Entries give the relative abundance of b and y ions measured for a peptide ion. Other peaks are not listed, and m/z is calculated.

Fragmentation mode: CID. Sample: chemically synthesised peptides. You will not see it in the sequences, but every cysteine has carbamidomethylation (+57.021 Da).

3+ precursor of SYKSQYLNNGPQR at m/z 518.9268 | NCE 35
175.119 = 96 y1+ | 190.102 = 2 b3++ | 200.619 = 88 y3++ | 229.130 = 49 y4++ | 251.103 = 118 b2+
286.151 = 89 y5++ | 297.648 = 21 b5++ | 303.178 = 31 y2+ | 343.172 = 247 y6++ | 379.179 = 341 b6++
379.198 = 341 b3+ | 400.230 = 491 y3+ | 435.721 = 1000 b7++ | 457.252 = 625 y4+ | 466.230 = 29 b4+
481.246 = 182 y8++ | 492.743 = 358 b8++ | 545.275 = 9 y9++ | 549.764 = 515 b9++ | 571.295 = 488 y5+
578.275 = 250 b10++ | 588.791 = 55 y10++ | 594.288 = 157 b5+ | 652.839 = 630 y11++ | 685.338 = 978 y6+
690.831 = 184 b12++ | 734.371 = 41 y12++ | 757.352 = 516 b6+ | 798.422 = 73 y7+ | 870.436 = 177 b7+
961.485 = 9 y8+ | 984.479 = 51 b8+ | 1098.521 = 11 b9+ | 1155.543 = 11 b10+ | 1252.596 = 1 b11+

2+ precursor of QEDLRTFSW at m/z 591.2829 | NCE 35
205.097 = 501 y1+ | 258.108 = 80 b2+ | 292.129 = 1000 y2+ | 348.677 = 5 y5++ | 372.188 = 8 b6++
373.135 = 37 b3+ | 405.219 = 7 y6++ | 439.198 = 117 y3+ | 445.722 = 27 b7++ | 462.732 = 46 y7++
486.219 = 48 b4+ | 489.238 = 311 b8++ | 527.254 = 9 y8++ | 540.245 = 265 y4+ | 642.321 = 120 b5+
696.346 = 491 y5+ | 743.368 = 46 b6+ | 809.430 = 166 y6+ | 890.437 = 351 b7+ | 924.457 = 337 y7+
977.469 = 247 b8+ | 1053.500 = 19 y8+

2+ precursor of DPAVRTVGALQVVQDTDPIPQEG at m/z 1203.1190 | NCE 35
383.193 = 5 b4+ | 430.193 = 869 y4+ | 539.294 = 23 b5+ | 543.277 = 20 y5+ | 604.343 = 3 b12++
640.330 = 326 y6+ | 640.341 = 326 b6+ | 717.907 = 2 b14++ | 739.410 = 162 b7+ | 755.357 = 90 y7+
775.420 = 3 b15++ | 796.431 = 60 b8+ | 825.944 = 20 b16++ | 856.405 = 57 y8+ | 867.468 = 121 b9+
883.458 = 29 b17++ | 931.984 = 17 b18++ | 971.432 = 65 y9+ | 980.552 = 283 b10+ | 988.526 = 111 b19++
1012.026 = 49 y19++ | 1037.052 = 24 b20++ | 1061.561 = 28 y20++ | 1099.490 = 315 y10+ | 1108.611 = 271 b11+
1145.605 = 123 y22++ | 1165.603 = 325 b22++ | 1207.679 = 64 b12+ | 1297.627 = 69 y12+ | 1306.748 = 530 b13+
1425.686 = 134 y13+ | 1434.806 = 225 b14+ | 1538.770 = 63 y14+ | 1549.833 = 120 b15+ | 1609.807 = 25 y15+
1650.881 = 153 b16+ | 1666.828 = 123 y16+ | 1765.897 = 411 y17+ | 1765.908 = 411 b17+ | 1862.961 = 16 b18+
1866.944 = 18 y18+ | 1976.045 = 1000 b19+

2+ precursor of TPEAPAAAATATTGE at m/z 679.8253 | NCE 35
199.108 = 16 b2+ | 205.082 = 56 y2+ | 306.130 = 249 y3+ | 328.150 = 51 b3+ | 399.187 = 256 b4+
407.177 = 535 y4+ | 478.214 = 420 y5+ | 496.240 = 74 b5+ | 567.277 = 253 b6+ | 579.262 = 1000 y6+
638.314 = 632 b7+ | 650.299 = 792 y7+ | 709.352 = 798 b8+ | 721.336 = 603 y8+ | 780.389 = 921 b9+
792.373 = 177 y9+ | 863.411 = 90 y10+ | 881.436 = 609 b10+ | 952.473 = 762 b11+ | 960.463 = 414 y11+
1031.500 = 63 y12+ | 1053.521 = 424 b12+ | 1154.569 = 229 b13+ | 1211.590 = 130 b14+

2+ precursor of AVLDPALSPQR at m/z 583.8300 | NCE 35
171.113 = 63 b2+ | 175.119 = 13 y1+ | 284.197 = 84 b3+ | 300.677 = 1 y5++ | 303.178 = 7 y2+
336.195 = 1 y6++ | 384.722 = 399 y7++ | 399.224 = 369 b4+ | 400.230 = 291 y3+ | 442.235 = 77 y8++
487.262 = 508 y4+ | 496.277 = 26 b5+ | 498.777 = 340 y9++ | 548.311 = 21 y10++ | 567.314 = 46 b6+
600.346 = 76 y5+ | 671.383 = 37 y6+ | 680.398 = 391 b7+ | 767.430 = 176 b8+ | 768.436 = 1000 y7+
864.483 = 2 b9+ | 883.463 = 292 y8+ | 992.541 = 24 b10+ | 996.547 = 182 y9+

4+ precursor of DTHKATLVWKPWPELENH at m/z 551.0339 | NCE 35
156.077 = 50 y1+ | 161.417 = 2 b4+++ | 185.096 = 47 b5+++ | 200.085 = 17 y3++ | 217.082 = 64 b2+
256.473 = 46 b7+++ | 270.120 = 98 y2+ | 277.140 = 28 b5++ | 321.148 = 14 y5++ | 327.664 = 46 b6++
351.522 = 25 b9+++ | 354.141 = 60 b3+ | 369.674 = 299 y6++ | 384.206 = 256 b7++ | 394.221 = 77 b10+++
399.162 = 130 y3+ | 426.572 = 56 b11+++ | 433.740 = 347 b8++ | 462.714 = 100 y7++ | 478.910 = 419 y11+++
482.236 = 105 b4+ | 488.598 = 265 b12+++ | 511.241 = 263 y8++ | 512.246 = 671 y4+ | 520.949 = 387 b13+++
526.780 = 349 b9++ | 550.288 = 1 y13+++ | 553.273 = 19 b5+ | 563.963 = 99 b14+++ | 575.288 = 156 y9++
590.827 = 130 b10++ | 601.658 = 188 b15+++ | 616.665 = 76 y15+++ | 639.354 = 144 b11++ | 641.289 = 247 y5+
654.321 = 200 b6+ | 662.351 = 445 y16+++ | 668.328 = 1000 y10++ | 696.034 = 157 y17+++ | 717.862 = 332 y11++
732.393 = 373 b12++ | 738.342 = 247 y6+ | 767.405 = 152 b7+ | 774.404 = 185 y12++ | 824.928 = 87 y13++
845.441 = 137 b14++ | 860.446 = 44 y14++ | 866.473 = 86 b8+ | 901.983 = 32 b15++ | 924.421 = 21 y7+
924.494 = 21 y15++ | 966.504 = 30 b16++ | 1021.474 = 224 y8+ | 1023.526 = 37 b17++ | 1043.547 = 5 y17++
1052.552 = 35 b9+ | 1149.569 = 7 y9+ | 1180.647 = 7 b10+ | 1277.700 = 1 b11+ | 1434.716 = 1 y11+

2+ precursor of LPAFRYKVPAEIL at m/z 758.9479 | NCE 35
245.186 = 6 y2+ | 282.181 = 11 b3+ | 374.229 = 15 y3+ | 385.245 = 2 y7++ | 429.250 = 12 b4+
438.758 = 3 b7++ | 445.266 = 3 y4+ | 466.776 = 4 y8++ | 488.292 = 11 b8++ | 536.819 = 16 b9++
542.318 = 424 y5+ | 544.827 = 12 y9++ | 572.337 = 41 b10++ | 585.351 = 53 b5+ | 618.361 = 13 y10++
636.859 = 588 b11++ | 641.387 = 95 y6+ | 653.880 = 17 y11++ | 693.401 = 1000 b12++ | 702.406 = 166 y12++
748.414 = 28 b6+ | 769.482 = 6 y7+ | 876.509 = 205 b7+ | 932.545 = 17 y8+ | 975.577 = 988 b8+
1072.630 = 14 b9+ | 1088.646 = 78 y9+ | 1143.667 = 38 b10+ | 1235.715 = 15 y10+ | 1272.710 = 38 b11+
1306.752 = 24 y11+ | 1385.794 = 2 b12+ | 1403.805 = 2 y12+

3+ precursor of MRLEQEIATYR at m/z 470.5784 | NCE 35
175.119 = 9 y1+ | 201.120 = 4 b3++ | 220.119 = 4 y3++ | 255.637 = 37 y4++ | 265.641 = 3 b4++
288.149 = 12 b2+ | 312.179 = 84 y5++ | 329.671 = 73 b5++ | 338.182 = 94 y2+ | 376.701 = 27 y6++
394.192 = 385 b6++ | 401.233 = 5 b3+ | 439.230 = 299 y3+ | 450.734 = 818 b7++ | 486.253 = 145 b8++
505.251 = 2 y8++ | 510.267 = 1000 y4+ | 530.276 = 44 b4+ | 536.776 = 78 b9++ | 561.793 = 13 y9++
618.308 = 9 b10++ | 623.351 = 140 y5+ | 639.844 = 14 y10++ | 658.334 = 58 b5+ | 752.394 = 38 y6+
787.377 = 318 b6+ | 880.452 = 1 y7+ | 900.461 = 29 b7+ | 971.498 = 4 b8+

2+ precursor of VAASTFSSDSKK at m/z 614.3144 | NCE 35
242.150 = 74 b3+ | 275.208 = 6 y2+ | 326.169 = 5 y6++ | 329.182 = 32 b4+ | 362.240 = 124 y3+
399.703 = 13 y7++ | 430.230 = 36 b5+ | 450.227 = 65 y8++ | 477.267 = 46 y4+ | 493.743 = 198 y9++
529.262 = 1000 y10++ | 541.262 = 30 b11++ | 564.299 = 86 y5+ | 564.780 = 518 y11++ | 577.298 = 28 b6+
651.331 = 276 y6+ | 664.330 = 9 b7+ | 751.362 = 5 b8+ | 798.399 = 505 y7+ | 866.389 = 81 b9+
899.447 = 311 y8+ | 953.421 = 19 b10+ | 986.479 = 286 y9+ | 1057.516 = 320 y10+ | 1081.516 = 66 b11+
1128.553 = 27 y11+

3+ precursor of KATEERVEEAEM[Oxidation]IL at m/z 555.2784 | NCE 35
200.139 = 2 b2+ | 245.186 = 20 y2+ | 280.140 = 2 b5++ | 301.187 = 2 b3+ | 358.190 = 5 b6++
392.221 = 11 y3+ | 407.725 = 3 b7++ | 430.230 = 7 b4+ | 472.246 = 165 b8++ | 521.264 = 14 y4+
559.272 = 1 b5+ | 572.286 = 18 b10++ | 592.301 = 2 y5+ | 636.807 = 35 b11++ | 682.324 = 5 y11++
710.325 = 539 b12++ | 715.373 = 7 b6+ | 721.344 = 42 y6+ | 766.867 = 1000 b13++ | 814.442 = 3 b7+
850.386 = 13 y7+ | 943.484 = 8 b8+ | 949.455 = 1 y8+ | 1105.556 = 1 y9+